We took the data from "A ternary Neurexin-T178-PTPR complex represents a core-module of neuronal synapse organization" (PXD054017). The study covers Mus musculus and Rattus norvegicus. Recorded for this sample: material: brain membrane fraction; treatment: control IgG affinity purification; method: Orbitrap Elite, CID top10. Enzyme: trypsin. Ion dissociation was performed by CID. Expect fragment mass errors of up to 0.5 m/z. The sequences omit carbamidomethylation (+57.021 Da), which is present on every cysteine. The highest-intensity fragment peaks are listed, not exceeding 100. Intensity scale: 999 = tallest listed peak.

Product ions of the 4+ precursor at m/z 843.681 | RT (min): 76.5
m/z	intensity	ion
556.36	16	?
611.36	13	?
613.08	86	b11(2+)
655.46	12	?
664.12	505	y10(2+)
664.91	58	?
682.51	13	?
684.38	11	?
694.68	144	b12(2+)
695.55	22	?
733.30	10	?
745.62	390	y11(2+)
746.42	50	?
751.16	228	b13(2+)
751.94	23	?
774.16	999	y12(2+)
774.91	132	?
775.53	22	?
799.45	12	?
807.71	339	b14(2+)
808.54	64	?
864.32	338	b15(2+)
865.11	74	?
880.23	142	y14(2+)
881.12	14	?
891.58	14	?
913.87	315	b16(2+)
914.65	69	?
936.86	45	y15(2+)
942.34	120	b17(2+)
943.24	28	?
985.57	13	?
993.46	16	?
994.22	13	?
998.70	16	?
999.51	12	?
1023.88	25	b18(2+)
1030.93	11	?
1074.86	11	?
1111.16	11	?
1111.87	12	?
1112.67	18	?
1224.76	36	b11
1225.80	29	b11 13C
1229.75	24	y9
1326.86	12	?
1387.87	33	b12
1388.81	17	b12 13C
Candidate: PVDLWACGVILYILLVGYPPFWDEDQHR
Conf.: 0.99
Modified residues: only the fixed ones
Molecular formula: C161H231N37O41S
Calculated monoisotopic mass: 3370.6849 Da
Intensity explained: 83%
Bond coverage: 9 of 27
Neutral mass: 3370.695 Da
Residues whose order the peaks leave open: P1-L11, P20-R28